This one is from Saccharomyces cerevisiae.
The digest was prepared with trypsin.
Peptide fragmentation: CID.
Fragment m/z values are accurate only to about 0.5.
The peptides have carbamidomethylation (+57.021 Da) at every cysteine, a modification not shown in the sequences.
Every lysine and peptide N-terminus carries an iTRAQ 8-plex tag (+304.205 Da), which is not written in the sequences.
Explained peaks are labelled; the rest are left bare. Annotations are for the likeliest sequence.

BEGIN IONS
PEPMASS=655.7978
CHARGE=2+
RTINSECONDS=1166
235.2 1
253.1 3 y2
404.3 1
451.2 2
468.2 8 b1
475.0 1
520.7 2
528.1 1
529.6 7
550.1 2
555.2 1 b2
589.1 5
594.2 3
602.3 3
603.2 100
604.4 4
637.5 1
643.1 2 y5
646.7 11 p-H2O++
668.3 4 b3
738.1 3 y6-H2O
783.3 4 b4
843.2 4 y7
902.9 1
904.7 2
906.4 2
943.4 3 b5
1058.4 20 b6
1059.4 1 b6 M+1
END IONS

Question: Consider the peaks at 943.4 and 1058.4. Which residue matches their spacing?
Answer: The gap amounts to 115.0; the matching residue is aspartate (D) at residue mass 115.0.

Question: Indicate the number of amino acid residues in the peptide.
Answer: 8 residues in total.

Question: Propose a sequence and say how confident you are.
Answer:
1) YSLDCDFS [99%]

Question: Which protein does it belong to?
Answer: Glucan 1,3-beta-glucosidase (BGL2, P15703), residues 306 to 313.